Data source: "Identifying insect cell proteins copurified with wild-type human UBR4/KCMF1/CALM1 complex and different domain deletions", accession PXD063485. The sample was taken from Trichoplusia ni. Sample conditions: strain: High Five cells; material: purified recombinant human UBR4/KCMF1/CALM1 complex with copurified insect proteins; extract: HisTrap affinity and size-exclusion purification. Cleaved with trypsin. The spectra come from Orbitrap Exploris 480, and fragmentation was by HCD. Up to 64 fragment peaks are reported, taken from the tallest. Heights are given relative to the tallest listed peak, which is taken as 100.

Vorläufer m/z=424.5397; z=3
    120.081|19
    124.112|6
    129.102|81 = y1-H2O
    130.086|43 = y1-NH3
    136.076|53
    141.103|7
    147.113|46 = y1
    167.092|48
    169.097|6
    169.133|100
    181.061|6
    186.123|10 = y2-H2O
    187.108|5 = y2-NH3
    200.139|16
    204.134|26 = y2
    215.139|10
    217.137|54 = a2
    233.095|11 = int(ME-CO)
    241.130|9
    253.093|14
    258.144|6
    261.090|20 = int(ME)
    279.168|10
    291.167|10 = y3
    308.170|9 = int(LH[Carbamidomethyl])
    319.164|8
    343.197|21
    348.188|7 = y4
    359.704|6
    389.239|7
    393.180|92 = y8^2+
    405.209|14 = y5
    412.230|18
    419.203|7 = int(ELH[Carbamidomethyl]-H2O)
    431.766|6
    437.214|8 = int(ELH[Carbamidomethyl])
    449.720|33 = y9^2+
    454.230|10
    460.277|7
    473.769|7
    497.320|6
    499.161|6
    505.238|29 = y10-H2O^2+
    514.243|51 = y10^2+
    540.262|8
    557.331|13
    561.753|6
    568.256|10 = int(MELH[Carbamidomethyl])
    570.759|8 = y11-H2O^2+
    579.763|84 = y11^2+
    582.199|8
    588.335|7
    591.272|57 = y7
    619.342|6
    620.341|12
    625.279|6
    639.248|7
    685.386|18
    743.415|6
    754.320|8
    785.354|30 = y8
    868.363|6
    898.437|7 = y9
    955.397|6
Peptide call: LMELH[Carbamidomethyl]GEGGSGK (moderate)
Observed mass: 1270.597 Da